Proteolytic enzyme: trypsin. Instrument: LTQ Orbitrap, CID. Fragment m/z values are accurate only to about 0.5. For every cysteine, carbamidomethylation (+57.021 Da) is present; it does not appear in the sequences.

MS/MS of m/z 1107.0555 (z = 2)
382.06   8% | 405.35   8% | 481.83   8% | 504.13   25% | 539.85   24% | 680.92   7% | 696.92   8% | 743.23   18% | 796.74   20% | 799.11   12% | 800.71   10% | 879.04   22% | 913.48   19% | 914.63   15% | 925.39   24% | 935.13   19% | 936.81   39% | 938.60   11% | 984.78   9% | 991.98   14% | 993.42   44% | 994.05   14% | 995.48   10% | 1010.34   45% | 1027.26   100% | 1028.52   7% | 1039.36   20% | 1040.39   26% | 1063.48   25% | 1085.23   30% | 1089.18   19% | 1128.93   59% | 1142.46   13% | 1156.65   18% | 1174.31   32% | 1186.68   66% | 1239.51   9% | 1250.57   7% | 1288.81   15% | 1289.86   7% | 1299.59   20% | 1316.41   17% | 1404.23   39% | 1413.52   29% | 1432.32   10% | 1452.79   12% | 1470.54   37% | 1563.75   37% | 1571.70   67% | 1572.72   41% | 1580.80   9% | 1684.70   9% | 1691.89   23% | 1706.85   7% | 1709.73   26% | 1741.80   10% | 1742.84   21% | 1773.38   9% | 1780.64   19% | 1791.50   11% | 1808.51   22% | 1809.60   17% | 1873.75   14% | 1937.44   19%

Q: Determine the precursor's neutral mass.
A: 2212.096 Da, i.e. (m/z − 1.00728) × 2.

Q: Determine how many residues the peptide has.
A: A total of 19 residues.

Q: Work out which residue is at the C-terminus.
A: Arginine (R).

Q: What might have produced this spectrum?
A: NILMGITGNIFNEYEVETR
Probability correct: 99%

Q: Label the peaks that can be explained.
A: 504.13: y_4, 743.23: b_7, 925.39: y_7, 936.81: y_16^2, 993.42: y_17^2, 1010.34: b_10-17, 1027.26: b_10, 1039.36: y_8, 1174.31: b_11, 1186.68: y_9, 1299.59: y_10, 1413.52: y_11, 1470.54: y_12, 1571.70: y_13, 1572.72: y_13 iso1, 1580.80: b_14, 1684.70: y_14, 1709.73: b_15, 1741.80: y_15, 1808.51: b_16, 1809.60: b_16 iso1

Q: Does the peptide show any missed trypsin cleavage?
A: Missed cleavages: none.

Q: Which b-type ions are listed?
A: b7, b10, b11, b14, b15 and b16.

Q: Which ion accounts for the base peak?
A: Ion b_10 is the peak at m/z 1027.26: the first 10 residues (NILMGITGNI), charge 1+.